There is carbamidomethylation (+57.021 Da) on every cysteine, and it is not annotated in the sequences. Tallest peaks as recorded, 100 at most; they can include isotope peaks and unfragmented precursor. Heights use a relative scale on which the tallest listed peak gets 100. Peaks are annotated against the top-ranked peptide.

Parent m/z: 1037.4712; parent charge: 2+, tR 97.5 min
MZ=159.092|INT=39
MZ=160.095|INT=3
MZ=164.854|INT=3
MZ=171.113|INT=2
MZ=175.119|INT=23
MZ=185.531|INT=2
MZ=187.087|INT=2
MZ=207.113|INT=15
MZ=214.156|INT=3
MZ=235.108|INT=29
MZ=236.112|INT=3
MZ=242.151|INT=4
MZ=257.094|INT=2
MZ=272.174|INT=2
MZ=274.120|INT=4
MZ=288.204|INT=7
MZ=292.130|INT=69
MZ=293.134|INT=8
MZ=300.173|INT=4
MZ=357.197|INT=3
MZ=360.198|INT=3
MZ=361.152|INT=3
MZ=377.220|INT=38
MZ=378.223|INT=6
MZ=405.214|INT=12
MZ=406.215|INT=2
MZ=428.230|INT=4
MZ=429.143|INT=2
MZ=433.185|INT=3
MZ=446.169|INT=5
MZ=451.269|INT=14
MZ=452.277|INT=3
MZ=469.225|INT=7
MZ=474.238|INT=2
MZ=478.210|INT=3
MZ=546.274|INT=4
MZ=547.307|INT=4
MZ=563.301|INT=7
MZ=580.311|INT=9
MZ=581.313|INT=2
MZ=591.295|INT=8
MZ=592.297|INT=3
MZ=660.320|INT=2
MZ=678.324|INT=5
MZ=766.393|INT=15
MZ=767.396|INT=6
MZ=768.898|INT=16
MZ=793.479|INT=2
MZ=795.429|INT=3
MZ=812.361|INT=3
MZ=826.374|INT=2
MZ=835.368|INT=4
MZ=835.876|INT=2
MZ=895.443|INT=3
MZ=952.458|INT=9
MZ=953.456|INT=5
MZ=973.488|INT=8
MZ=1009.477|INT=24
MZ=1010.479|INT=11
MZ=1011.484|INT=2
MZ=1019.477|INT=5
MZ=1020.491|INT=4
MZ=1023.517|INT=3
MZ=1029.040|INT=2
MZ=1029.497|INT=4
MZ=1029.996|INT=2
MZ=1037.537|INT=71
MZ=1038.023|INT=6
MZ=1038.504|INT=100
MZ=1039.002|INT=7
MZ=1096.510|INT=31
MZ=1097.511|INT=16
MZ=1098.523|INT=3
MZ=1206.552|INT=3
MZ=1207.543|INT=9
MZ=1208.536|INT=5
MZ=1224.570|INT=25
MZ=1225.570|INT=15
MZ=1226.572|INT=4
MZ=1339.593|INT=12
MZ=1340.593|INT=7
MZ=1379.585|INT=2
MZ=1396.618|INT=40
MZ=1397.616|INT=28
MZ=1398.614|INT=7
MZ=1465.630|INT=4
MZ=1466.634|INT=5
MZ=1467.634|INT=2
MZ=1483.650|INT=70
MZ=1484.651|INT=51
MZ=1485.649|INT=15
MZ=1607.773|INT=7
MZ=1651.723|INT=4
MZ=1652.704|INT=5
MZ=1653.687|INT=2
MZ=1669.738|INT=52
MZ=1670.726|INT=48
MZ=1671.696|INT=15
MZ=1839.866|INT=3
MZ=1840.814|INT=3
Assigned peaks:
175.119 y1 +R
288.204 y2 +I
451.269 y3 +Y
580.311 y4 +E
766.393 y5 +W
952.458 y7 +GE
1009.477 y8 +G
1096.510 y9 +S
1224.570 y10 +Q
1339.593 y11 +D
1396.618 y12 +G
1483.650 y13 +S
1669.738 y14 +W
835.368 y14++
235.108 b2 +YA
292.130 b3 +G
405.214 b4 +I
591.295 b5 +W
678.324 b6 +S
1206.552 y10-H2O
1207.543 y10-NH3
1379.585 y12-NH3
1465.630 y13-H2O
1466.634 y13-NH3
1651.723 y14-H2O
1652.704 y14-NH3
274.120 b3-H2O
660.320 b6-H2O
207.113 a2
377.220 a4
563.301 a5
171.113 int GI
242.151 int AGI
272.174 int IW-CO
300.173 int IW
428.230 int AGIW
446.169 int WSGD
159.092 immonium W
160.095 immonium W isotope
236.112 b2 isotope
293.134 b3 isotope
378.223 a4 isotope
406.215 b4 isotope
581.313 y4 isotope
592.297 b5 isotope
767.396 y5 isotope
835.876 y14++ isotope
953.456 y7 isotope
1010.479 y8 isotope
1011.484 y8 2nd isotope
1097.511 y9 isotope
1098.523 y9 2nd isotope
1208.536 y10-NH3 isotope
1225.570 y10 isotope
1226.572 y10 2nd isotope
1340.593 y11 isotope
1397.616 y12 isotope
1398.614 y12 2nd isotope
1467.634 y13-NH3 isotope
1484.651 y13 isotope
1485.649 y13 2nd isotope
Candidate peptides:
* YAGIWSGDQSGGEWEYIR (99%)
Elemental formula: C94H128N24O30
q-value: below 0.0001
Observed mass: 2072.928 Da
Residues the ladder does not order: Y1-A2, G12-E13

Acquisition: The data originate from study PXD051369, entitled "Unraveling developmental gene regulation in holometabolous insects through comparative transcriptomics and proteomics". The biological material was derived from Bombyx mori. Sample conditions: material: whole animal; time: pupa, day 3 post-pupation; stage: pupa. Digestion protease: trypsin. MS2 spectra: HCD, acquired on Orbitrap Exploris 480.